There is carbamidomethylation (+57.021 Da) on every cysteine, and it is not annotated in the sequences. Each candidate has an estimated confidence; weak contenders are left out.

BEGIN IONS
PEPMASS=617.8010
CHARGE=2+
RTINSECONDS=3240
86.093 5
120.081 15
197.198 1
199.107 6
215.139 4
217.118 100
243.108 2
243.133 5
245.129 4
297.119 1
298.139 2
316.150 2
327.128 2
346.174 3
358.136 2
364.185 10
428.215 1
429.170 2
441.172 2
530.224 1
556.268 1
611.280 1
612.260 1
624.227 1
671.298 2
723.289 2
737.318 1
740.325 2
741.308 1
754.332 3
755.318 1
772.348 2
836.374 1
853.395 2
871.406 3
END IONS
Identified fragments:
217.118,y2
364.185,y3
243.133,b2
428.215,b4
556.268,b5
671.298,b6
772.348,b7
871.406,b8
199.107,y2-H2O
346.174,y3-H2O
754.332,b7-H2O
755.318,b7-NH3
853.395,b8-H2O
215.139,a2
243.108,internal-NQ
245.129,internal-FP
298.139,internal-DTV-H2O
316.150,internal-DTV
358.136,internal-NQD
429.170,internal-ANQD
120.081,imm(F)
Suggested sequence: IEANQDTVFPT
Estimated probability: 0.99
Alternatives: none close
Elemental formula: C54H83N13O20 | Mass error: -0.2 ppm | Intensity explained: 89% | Bond coverage: 7 of 10 | Species: Sordaria macrospora | Observed mass: 1233.587 Da | Termini: one end was not made by the enzyme | Residues whose order the peaks leave open: I1-E2, A3-N4, P10-T11

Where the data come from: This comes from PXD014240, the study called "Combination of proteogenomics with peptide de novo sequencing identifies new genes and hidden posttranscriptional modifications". The analysed material came from Sordaria macrospora. Recorded for this sample: strain: R19027 (wild type); genotype: wild type; genome: PRJNA391581; material: mycelium; time: 7 days; medium: BMM liquid medium; method: trypsin digestion, pH 8. The digest was prepared with trypsin.